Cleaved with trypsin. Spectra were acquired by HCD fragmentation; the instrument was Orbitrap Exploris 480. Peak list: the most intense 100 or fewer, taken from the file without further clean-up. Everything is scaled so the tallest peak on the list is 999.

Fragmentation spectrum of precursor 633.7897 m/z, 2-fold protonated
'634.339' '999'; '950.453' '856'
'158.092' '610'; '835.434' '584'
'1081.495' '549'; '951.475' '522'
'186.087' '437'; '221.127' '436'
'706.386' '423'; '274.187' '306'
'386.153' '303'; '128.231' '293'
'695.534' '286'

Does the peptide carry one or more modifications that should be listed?
No, none to report.

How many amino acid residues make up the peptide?
Residue count: 11.

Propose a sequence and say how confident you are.
NAMDEGFVEVR (near certain, 99%)

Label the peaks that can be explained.
274.187 → y2
706.386 → y6
835.434 → y7
950.453 → y8
1081.495 → y9
186.087 → b2
158.092 → a2

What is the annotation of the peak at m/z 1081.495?
The peak at m/z 1081.495 is the ion y9, which here means the last 9 residues (MDEGFVEVR), charge 1+.